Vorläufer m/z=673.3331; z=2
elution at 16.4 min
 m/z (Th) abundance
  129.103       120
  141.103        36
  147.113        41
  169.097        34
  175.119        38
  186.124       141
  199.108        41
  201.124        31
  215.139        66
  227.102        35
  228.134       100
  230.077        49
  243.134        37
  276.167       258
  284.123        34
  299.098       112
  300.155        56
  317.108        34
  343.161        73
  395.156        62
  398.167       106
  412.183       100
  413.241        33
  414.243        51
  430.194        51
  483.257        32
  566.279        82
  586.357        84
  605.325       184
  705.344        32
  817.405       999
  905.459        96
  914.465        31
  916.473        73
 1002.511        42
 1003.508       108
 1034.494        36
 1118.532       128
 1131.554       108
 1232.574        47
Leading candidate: INDSVPDTIDTR
Certainty: secure, 99%
Modifications: none; Chemical formula: C55H92N16O23; Explained intensity: 63%; Cleavages seen: 8 of 11; Source protein: Fimbrin (SAC6, P32599); Position in protein: 186-197; Taxon: Saccharomyces cerevisiae; Neutral mass: 1344.652 Da; Termini: one end was not made by the enzyme; Order taken from the database: P6-D7, T8-D10
Annotated peaks: y7 (817.405); y2 (276.167); y5 (605.325); y10 (1118.532); int. NDS-H2O (299.098); y9 (1003.508); b2 (228.134); b4-H2O (412.183); b3 (343.161); y8 (916.473); int. TI (215.139); b4 (430.194); int. ND (230.077); y11 (1232.574); y1 (175.119); int. NDS (317.108)

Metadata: organism=Saccharomyces cerevisiae. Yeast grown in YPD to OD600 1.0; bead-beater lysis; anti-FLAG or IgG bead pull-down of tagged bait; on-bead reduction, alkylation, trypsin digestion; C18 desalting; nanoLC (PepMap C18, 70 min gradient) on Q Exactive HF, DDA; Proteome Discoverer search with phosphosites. Sample conditions: material: affinity-purified protein complexes from cell lysate; medium: YPD rich medium; time: grown to OD600 1.0; extract: anti-FLAG or IgG bead affinity purification, on-bead trypsin digest. Digested with trypsin. Mass spectrometer Q Exactive HF, fragmentation HCD.